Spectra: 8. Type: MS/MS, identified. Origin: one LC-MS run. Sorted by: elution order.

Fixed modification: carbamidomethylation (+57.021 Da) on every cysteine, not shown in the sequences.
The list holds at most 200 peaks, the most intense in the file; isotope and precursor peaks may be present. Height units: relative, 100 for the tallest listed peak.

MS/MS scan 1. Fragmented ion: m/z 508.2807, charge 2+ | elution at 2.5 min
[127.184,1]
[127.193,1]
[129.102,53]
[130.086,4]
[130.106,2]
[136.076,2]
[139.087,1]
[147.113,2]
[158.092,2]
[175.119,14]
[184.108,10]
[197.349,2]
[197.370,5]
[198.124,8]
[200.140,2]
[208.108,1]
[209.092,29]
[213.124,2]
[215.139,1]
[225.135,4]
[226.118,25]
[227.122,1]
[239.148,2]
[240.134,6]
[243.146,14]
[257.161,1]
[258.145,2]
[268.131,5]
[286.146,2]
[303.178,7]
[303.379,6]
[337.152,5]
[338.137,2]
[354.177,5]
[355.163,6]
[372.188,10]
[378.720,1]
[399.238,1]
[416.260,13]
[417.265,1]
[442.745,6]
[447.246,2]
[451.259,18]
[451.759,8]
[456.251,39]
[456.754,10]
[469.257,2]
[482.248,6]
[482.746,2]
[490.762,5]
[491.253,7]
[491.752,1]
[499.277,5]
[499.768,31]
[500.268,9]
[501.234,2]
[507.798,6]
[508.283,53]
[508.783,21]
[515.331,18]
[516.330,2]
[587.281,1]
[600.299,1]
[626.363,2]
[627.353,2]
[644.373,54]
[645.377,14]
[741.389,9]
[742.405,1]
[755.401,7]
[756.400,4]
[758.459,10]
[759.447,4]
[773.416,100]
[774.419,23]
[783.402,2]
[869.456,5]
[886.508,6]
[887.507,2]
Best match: NKEEVIQR
Match confidence: secure, 99%
Other possibilities: none found
Precursor mass error: +1.0 ppm | Measured neutral mass: 1014.547 Da
Peak identities: y(6) at 773.416 | y(5) at 644.373 | parent++ at 508.283 | parent-NH3++ at 499.768 | b(2)-NH3 at 226.118 | y(6) M+1 at 774.419 | parent++ M+1 at 508.783 | y(4) at 515.331 | y(7)++ at 451.259 | y(1) at 175.119 | y(5) M+1 at 645.377 | b(2) at 243.146 | y(3) at 416.260 | b(3) at 372.188 | parent-NH3++ M+1 at 500.268 | y(7)++ M+1 at 451.759 | y(6)-H2O at 755.401 | y(2) at 303.178 | b(3)-NH3 at 355.163 | internal-KE-H2O at 240.134 | y(7)-NH3++ at 442.745 | b(3)-H2O at 354.177 | parent-H2O++ at 499.277 | b(2)-H2O at 225.135 | y(6)-H2O M+1 at 756.400 | internal-KE at 258.145 | y(1)-NH3 at 158.092 | y(5)-H2O at 626.363 | y(4) M+1 at 516.330 | b(4) at 501.234 | b(2)-NH3 M+1 at 227.122 | b(5) at 600.299 | y(3) M+1 at 417.265 | y(3)-NH3 at 399.238

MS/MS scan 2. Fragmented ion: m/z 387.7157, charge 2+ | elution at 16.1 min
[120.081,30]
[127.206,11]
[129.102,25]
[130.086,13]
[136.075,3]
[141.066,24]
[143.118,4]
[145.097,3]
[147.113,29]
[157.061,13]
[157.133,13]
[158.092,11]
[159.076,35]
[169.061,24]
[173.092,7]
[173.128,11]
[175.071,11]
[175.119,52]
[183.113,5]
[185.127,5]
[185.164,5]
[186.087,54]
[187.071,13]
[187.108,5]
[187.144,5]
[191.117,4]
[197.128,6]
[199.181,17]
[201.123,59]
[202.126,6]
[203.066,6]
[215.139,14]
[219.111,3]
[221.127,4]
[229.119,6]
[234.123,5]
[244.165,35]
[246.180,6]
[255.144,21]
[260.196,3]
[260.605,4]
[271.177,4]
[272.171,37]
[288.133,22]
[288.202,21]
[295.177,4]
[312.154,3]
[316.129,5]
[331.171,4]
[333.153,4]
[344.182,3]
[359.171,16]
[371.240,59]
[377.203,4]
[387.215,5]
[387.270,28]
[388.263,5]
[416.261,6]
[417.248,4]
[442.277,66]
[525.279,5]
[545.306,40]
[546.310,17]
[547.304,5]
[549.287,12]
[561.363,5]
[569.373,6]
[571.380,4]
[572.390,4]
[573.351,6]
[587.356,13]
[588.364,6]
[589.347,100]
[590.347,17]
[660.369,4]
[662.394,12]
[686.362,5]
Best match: ANFAVPR
Match confidence: probable, 95%
Other possibilities: none found
Precursor mass error: -2.0 ppm | Measured neutral mass: 773.417 Da
Peak identities: y(5) at 589.347 | y(4) at 442.277 | y(3) at 371.240 | b(2) at 186.087 | y(1) at 175.119 | y(2) at 272.171 | imm(F) at 120.081 | b(2)-NH3 at 169.061 | y(2)-NH3 at 255.144 | y(5) M+1 at 590.347 | a(2) at 158.092 | internal-VP at 197.128 | y(6)-NH3 at 686.362 | b(3)-NH3 at 316.129 | internal-FA-CO at 191.117 | y(5)++ at 295.177 | b(3) at 333.153 | internal-FA at 219.111

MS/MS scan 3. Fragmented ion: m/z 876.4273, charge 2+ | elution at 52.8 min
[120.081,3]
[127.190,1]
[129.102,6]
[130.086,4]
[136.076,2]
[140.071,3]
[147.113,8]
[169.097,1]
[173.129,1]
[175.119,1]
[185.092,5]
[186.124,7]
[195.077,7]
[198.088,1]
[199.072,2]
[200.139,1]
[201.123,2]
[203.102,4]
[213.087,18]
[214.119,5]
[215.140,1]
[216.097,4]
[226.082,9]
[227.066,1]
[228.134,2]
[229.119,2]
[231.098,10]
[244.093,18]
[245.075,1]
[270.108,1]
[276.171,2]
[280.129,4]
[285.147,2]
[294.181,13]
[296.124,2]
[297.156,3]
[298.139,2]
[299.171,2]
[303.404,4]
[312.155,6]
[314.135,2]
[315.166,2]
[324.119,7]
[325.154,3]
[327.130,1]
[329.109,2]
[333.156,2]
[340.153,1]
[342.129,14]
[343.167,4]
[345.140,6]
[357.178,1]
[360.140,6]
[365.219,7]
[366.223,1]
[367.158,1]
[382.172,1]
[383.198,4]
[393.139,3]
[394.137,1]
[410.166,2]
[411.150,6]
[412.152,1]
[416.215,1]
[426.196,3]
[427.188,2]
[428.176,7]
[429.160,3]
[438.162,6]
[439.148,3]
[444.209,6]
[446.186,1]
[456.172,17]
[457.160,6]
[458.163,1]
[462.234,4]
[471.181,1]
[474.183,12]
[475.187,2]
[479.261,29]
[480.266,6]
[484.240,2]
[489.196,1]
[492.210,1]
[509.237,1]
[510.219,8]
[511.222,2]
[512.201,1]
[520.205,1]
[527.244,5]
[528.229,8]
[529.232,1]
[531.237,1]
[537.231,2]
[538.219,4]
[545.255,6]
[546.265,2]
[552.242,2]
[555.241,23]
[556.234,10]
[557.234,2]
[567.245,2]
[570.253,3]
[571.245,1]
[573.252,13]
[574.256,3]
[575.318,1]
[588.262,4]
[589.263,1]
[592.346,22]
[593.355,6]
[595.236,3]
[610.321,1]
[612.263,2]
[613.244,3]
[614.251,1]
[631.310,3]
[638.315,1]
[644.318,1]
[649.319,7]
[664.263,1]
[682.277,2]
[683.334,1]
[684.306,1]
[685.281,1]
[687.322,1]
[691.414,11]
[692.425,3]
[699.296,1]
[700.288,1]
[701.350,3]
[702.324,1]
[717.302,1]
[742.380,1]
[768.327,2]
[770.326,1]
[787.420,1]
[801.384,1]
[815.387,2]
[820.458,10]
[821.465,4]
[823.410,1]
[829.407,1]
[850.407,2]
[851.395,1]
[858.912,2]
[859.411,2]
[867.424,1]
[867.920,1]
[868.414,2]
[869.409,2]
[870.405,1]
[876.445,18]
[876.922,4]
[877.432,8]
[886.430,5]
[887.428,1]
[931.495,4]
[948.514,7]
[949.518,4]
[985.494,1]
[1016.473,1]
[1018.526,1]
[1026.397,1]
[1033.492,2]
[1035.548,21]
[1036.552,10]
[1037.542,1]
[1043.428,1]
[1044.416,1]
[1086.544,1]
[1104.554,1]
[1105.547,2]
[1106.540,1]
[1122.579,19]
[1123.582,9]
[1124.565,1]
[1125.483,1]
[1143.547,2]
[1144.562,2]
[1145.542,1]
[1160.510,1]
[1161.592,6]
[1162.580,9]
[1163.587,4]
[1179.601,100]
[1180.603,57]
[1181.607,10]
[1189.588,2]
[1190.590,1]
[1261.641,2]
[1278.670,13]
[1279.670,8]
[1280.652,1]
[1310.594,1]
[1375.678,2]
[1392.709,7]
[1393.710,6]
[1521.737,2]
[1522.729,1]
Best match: ETENVGSSQEVINAFK
Match confidence: secure, 99%
Other possibilities: none found
Precursor mass error: +1.5 ppm | Measured neutral mass: 1750.840 Da
Peak identities: y(11) at 1179.601 | y(11) M+1 at 1180.603 | y(4) at 479.261 | b(5)-H2O at 555.241 | y(5) at 592.346 | y(9) at 1035.548 | y(10) at 1122.579 | b(2)-H2O at 213.087 | internal-EN at 244.093 | b(4)-H2O at 456.172 | b(3)-H2O at 342.129 | y(2) at 294.181 | y(12) at 1278.670 | b(5) at 573.252 | b(4) at 474.183 | y(6) at 691.414 | y(9) M+1 at 1036.552 | y(7) at 820.458 | y(11) M+2 at 1181.607 | b(2) at 231.098 | internal-EN-H2O at 226.082 | y(11)-NH3 at 1162.580 | y(10) M+1 at 1123.582 | y(12) M+1 at 1279.670 | y(1) at 147.113 | y(3) at 365.219 | y(13) at 1392.709 | y(8) at 948.514 | internal-NV-CO at 186.124 | b(4)-NH3 at 457.160 | internal-TENV at 444.209 | internal-TEN at 345.140 | y(11)-H2O at 1161.592 | a(5) at 545.255 | y(13) M+1 at 1393.710 | y(4) M+1 at 480.266 | y(1)-H2O at 129.102 | b(3) at 360.140 | internal-NV at 214.119 | y(4)-NH3 at 462.234 | y(11)-NH3 M+1 at 1163.587 | y(7) M+1 at 821.465 | y(1)-NH3 at 130.086 | internal-SQ at 216.097 | y(8) M+1 at 949.518 | y(8)-NH3 at 931.495 | a(2) at 203.102 | imm(F) at 120.081 | b(6)-NH3 at 613.244 | b(5) M+1 at 574.256 | internal-IN at 228.134 | internal-NAF at 333.156 | b(6)-H2O at 612.263 | y(13)-NH3 at 1375.678 | internal-INA at 299.171 | y(12)-NH3 at 1261.641 | b(4) M+1 at 475.187 | internal-EV at 229.119 | y(2)-H2O at 276.171 | y(10)-NH3 at 1105.547 | internal-EV-CO at 201.123 | y(5)-NH3 at 575.318 | parent-H2O++ at 867.424 | b(7)-H2O at 699.296 | b(7) at 717.302 | y(9)-NH3 at 1018.526 | b(10)-H2O at 1043.428 | parent-H2O++ M+1 at 867.920 | internal-IN-CO at 200.139 | b(10)-NH3 at 1044.416 | internal-QEV at 357.178 | y(3) M+1 at 366.223 | internal-TEN-H2O at 327.130 | internal-SQ-H2O at 198.088 | b(6)-NH3 M+1 at 614.251 | a(4) at 446.186 | b(11) at 1160.510 | b(4)-NH3 M+1 at 458.163

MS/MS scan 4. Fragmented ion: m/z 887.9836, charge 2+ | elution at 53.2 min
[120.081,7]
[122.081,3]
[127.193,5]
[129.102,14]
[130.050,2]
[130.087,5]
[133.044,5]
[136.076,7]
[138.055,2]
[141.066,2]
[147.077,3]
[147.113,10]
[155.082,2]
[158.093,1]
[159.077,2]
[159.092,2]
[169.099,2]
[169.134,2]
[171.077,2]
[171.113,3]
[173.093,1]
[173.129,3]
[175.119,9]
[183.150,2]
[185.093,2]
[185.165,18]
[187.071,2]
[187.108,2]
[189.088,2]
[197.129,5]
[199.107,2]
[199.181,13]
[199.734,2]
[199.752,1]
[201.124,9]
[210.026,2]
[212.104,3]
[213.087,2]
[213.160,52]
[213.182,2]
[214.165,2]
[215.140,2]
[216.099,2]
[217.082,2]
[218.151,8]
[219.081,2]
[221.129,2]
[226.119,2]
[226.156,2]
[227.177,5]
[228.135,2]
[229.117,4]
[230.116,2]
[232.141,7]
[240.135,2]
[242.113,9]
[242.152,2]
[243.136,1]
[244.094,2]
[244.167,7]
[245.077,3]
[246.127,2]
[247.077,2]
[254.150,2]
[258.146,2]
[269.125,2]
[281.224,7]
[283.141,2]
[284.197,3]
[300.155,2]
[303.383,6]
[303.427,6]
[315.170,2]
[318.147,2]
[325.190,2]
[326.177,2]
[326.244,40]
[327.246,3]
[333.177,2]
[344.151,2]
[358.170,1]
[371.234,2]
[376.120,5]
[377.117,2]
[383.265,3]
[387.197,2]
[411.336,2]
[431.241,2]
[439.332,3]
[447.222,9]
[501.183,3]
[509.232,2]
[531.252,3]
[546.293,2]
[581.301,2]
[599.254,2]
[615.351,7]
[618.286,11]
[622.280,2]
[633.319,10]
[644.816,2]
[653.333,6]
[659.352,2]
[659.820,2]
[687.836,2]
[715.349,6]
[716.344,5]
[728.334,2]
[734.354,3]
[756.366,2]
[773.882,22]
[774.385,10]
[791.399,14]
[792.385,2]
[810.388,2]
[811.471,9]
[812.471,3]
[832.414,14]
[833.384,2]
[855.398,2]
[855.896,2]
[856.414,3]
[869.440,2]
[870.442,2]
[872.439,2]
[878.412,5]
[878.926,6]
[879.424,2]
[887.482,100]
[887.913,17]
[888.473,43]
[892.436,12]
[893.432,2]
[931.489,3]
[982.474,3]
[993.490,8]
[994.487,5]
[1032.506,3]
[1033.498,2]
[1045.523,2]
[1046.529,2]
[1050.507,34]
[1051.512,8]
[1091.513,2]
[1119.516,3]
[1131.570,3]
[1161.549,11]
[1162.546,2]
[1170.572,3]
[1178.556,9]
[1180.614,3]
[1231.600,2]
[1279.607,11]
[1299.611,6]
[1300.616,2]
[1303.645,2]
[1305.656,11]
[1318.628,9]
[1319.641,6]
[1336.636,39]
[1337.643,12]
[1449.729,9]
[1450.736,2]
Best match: IVLIGTQGTTGTSVNDAK
Match confidence: secure, 99%
Other possibilities: none found
Precursor mass error: +3.0 ppm | Measured neutral mass: 1773.953 Da
Peak identities: b(2) at 213.160 | b(3) at 326.244 | y(14) at 1336.636 | y(11) at 1050.507 | a(2) at 185.165 | y(8) at 791.399 | y(1)-H2O at 129.102 | internal-LI-CO at 199.181 | y(14) M+1 at 1337.643 | y(9) at 892.436 | y(13) at 1279.607 | y(12)-NH3 at 1161.549 | y(1) at 147.113 | y(6) at 633.319 | y(2)-NH3 at 201.124 | y(14)-H2O at 1318.628 | y(15) at 1449.729 | y(12) at 1178.556 | y(4) at 447.222 | y(2) at 218.151 | y(10) at 993.490 | y(11) M+1 at 1051.512 | y(14)-H2O M+1 at 1319.641 | internal-LI at 227.177 | y(10) M+1 at 994.487 | y(1)-NH3 at 130.087 | internal-LIG at 284.197 | y(11)-H2O at 1032.506 | b(4) at 439.332 | internal-VLIG at 383.265 | internal-IG at 171.113 | b(3) M+1 at 327.246 | y(7) at 734.354 | y(3)-H2O at 315.170 | y(12)-NH3 M+1 at 1162.546 | a(4) at 411.336 | y(15) M+1 at 1450.736 | internal-SV at 187.108 | y(9) M+1 at 893.432 | internal-TS-H2O at 171.077 | internal-DA at 187.071 | internal-GT at 159.077 | y(3) at 333.177 | y(14)-H2O++ at 659.820 | y(5) at 546.293 | internal-GT-H2O at 141.066 | internal-SV-H2O at 169.099 | b(2) M+1 at 214.165 | internal-TS at 189.088

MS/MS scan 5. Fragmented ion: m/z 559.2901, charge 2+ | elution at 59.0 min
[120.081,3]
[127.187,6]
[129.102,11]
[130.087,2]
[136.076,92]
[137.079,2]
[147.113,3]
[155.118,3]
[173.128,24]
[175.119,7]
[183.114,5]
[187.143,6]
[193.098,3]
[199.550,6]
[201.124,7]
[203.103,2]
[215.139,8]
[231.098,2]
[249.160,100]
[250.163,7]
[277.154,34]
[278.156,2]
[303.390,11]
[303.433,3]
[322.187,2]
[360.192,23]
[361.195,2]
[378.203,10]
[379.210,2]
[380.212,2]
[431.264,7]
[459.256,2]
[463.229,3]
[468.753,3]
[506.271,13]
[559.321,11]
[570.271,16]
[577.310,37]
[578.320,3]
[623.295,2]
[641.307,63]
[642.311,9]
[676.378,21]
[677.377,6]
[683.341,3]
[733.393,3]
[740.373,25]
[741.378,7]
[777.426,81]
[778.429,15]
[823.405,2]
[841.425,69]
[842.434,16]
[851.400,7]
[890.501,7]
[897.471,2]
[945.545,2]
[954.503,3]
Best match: YLTVATM[Oxidation]FR
Match confidence: secure, 99%
Other possibilities: none found
Precursor mass error: +1.7 ppm | Measured neutral mass: 1116.566 Da
Peak identities: a(2) at 249.160 | imm(Y) at 136.076 | y(7)-CH4SO at 777.426 | y(7) at 841.425 | y(5) at 641.307 | y(5)-CH4SO at 577.310 | b(2) at 277.154 | y(6) at 740.373 | internal-TV-CO at 173.128 | b(3)-H2O at 360.192 | y(6)-CH4SO at 676.378 | y(4) at 570.271 | y(7) M+1 at 842.434 | y(7)-CH4SO M+1 at 778.429 | y(4)-CH4SO at 506.271 | b(3) at 378.203 | y(5) M+1 at 642.311 | internal-LT at 215.139 | a(2) M+1 at 250.163 | internal-TV at 201.124 | y(1) at 175.119 | y(6) M+1 at 741.378 | internal-LT-CO at 187.143 | y(6)-CH4SO M+1 at 677.377 | internal-TV-H2O at 183.114 | y(8)-H2O++ at 468.753 | y(8) at 954.503 | imm(F) at 120.081 | y(2) at 322.187 | b(4)-H2O at 459.256 | imm(Y) M+1 at 137.079 | b(3)-H2O M+1 at 361.195 | y(7)-H2O at 823.405 | y(5)-H2O at 623.295 | b(3) M+1 at 379.210 | b(2) M+1 at 278.156

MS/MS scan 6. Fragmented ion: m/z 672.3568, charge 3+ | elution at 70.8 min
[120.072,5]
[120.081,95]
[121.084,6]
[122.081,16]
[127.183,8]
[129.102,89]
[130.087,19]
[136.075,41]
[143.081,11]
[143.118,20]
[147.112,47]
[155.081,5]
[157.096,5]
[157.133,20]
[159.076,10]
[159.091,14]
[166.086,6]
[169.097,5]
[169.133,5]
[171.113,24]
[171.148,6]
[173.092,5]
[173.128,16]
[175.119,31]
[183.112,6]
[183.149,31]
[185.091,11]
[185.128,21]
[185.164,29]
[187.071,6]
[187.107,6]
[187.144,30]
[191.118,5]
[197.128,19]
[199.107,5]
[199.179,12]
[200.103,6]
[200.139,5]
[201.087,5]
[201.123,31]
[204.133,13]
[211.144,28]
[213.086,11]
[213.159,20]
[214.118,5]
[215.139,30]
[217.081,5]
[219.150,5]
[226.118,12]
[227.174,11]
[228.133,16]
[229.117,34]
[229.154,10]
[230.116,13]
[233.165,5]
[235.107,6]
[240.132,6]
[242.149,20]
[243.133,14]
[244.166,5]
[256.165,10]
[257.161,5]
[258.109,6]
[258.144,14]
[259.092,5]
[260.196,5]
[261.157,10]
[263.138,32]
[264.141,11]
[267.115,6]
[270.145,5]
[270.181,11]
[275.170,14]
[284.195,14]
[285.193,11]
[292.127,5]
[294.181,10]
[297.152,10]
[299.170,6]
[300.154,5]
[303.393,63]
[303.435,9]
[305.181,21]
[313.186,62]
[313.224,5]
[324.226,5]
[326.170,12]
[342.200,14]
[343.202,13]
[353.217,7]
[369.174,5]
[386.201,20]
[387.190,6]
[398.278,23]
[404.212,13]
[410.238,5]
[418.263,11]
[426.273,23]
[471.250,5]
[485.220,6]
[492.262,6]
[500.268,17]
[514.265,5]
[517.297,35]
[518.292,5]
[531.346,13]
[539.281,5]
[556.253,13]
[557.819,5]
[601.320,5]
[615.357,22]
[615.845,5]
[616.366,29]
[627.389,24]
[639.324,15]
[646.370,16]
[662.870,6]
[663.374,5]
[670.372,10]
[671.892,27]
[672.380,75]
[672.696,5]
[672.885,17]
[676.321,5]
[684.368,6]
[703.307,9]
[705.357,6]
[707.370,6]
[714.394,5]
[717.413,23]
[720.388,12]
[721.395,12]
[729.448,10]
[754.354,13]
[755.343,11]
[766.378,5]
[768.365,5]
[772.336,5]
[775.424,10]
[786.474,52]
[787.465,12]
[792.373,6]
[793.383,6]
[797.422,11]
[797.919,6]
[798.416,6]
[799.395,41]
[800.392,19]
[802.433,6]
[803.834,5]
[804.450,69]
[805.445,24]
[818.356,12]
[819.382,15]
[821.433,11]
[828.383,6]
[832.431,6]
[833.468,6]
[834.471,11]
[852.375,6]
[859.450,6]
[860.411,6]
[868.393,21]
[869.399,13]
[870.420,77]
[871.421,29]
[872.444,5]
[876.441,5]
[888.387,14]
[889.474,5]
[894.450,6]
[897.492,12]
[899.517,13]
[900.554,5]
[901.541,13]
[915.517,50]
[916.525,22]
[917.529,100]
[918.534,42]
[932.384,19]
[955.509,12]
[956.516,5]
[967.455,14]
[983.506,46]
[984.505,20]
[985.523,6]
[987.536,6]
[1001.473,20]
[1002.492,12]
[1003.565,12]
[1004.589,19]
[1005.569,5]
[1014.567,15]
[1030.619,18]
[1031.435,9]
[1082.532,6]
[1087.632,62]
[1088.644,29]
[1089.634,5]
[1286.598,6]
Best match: LGGTVDDTELVEGLVLEQK
Match confidence: secure, 99%
Other possibilities: none found
Precursor mass error: +0.8 ppm | Measured neutral mass: 2014.049 Da
Peak identities: y(1)-H2O at 129.102 | y(7) at 786.474 | y(8) at 915.517 | y(1) at 147.112 | y(4) at 517.297 | y(5) at 616.366 | b(2) at 171.113 | y(8) M+1 at 916.525 | b(10) at 1001.473 | a(2) at 143.118 | y(3)-H2O at 386.201 | y(1)-NH3 at 130.087 | y(4)-NH3 at 500.268 | b(3) at 228.133 | y(9) at 1014.567 | y(2)-NH3 at 258.144 | b(9) at 888.387 | y(2) at 275.170 | y(3) at 404.212 | y(8)-H2O at 897.492 | y(12)-H2O++ at 670.372 | y(6) at 729.448 | b(13) at 1286.598 | y(3)-NH3 at 387.190 | b(11)-H2O at 1082.532 | b(5)-H2O at 410.238 | y(2)-H2O at 257.161 | a(3) at 200.139

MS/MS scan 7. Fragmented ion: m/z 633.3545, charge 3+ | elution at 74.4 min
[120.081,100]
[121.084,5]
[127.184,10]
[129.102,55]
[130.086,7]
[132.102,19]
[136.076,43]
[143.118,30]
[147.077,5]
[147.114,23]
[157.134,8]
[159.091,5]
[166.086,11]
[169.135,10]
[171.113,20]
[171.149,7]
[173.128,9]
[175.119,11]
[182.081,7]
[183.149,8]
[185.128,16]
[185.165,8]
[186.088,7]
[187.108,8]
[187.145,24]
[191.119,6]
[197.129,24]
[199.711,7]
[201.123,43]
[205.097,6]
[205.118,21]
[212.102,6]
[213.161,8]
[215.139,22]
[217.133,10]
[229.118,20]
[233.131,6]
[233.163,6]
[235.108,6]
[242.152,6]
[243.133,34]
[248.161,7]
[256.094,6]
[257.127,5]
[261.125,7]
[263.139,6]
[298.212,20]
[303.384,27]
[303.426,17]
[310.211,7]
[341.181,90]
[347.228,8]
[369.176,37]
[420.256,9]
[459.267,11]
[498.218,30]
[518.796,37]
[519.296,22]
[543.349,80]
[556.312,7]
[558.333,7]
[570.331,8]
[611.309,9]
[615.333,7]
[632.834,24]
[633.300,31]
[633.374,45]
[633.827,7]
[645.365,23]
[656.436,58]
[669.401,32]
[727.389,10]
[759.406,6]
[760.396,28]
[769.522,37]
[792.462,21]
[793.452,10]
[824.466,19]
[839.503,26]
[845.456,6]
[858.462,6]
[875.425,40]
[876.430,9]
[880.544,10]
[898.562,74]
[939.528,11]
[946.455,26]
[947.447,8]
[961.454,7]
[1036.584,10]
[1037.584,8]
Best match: LM[Oxidation]LPVVIGLADDSVANVR
Match confidence: probable, 90%
Other possibilities: none found
Precursor mass error: +3.9 ppm | Measured neutral mass: 1897.042 Da
Peak identities: y(8) at 875.425 | b(6) at 669.401 | y(7) at 760.396 | y(9) at 946.455 | b(8) at 839.503 | b(2)-CH4SO at 197.129 | y(6) at 645.365 | y(1) at 175.119 | y(4) at 459.267 | y(8) M+1 at 876.430 | b(5) at 570.331 | y(12)++ at 615.333 | b(3)-CH4SO at 310.211 | y(5) at 558.333 | b(2) at 261.125 | a(2) at 233.131

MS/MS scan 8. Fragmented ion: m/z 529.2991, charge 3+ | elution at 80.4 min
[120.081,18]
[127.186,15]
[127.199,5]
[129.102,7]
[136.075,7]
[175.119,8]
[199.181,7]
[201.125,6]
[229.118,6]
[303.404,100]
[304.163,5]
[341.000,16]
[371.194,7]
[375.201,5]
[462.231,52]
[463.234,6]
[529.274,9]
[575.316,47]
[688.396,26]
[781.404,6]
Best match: AALDILDSVLLSAER
Match confidence: secure, 99%
Other possibilities: none found
Precursor mass error: +2.0 ppm | Measured neutral mass: 1584.875 Da
Peak identities: y(4) at 462.231 | y(5) at 575.316 | y(6) at 688.396 | y(1) at 175.119 | b(4) at 371.194 | internal-LD at 229.118 | internal-LS at 201.125 | y(4) M+1 at 463.234 | b(8)-H2O at 781.404 | y(3) at 375.201 | y(2) at 304.163

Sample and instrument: The sample was taken from Stylophora pistillata. The study asks how two pocilloporid corals, Stylophora pistillata and Pocillopora damicornis, adjust their proteomes to ocean acidification. Colonies were kept for about two months in seawater at control (~480 ppm), moderate (~940 ppm) or high (~2800 ppm) pCO2, and whole-body tissue was analysed by label-free quantitative proteomics with three or more replicates per species and treatment. Tissue lysed in 5% SDS buffer with grinding and sonication, reduced (DTT), alkylated (IAA), ethanol-precipitated, digested with trypsin, C18 SPE desalted; label-free LC-MS/MS on Q Exactive HF (P. damicornis) and Orbitrap Fusion Lumos. The sample: material: whole body tissue; treatment: seawater pCO2 ~480 ppm (control); time: 62 days; medium: seawater at 28 C; method: Q Exactive HF, label-free. Digestion enzyme: trypsin. The method of fragmentation was HCD.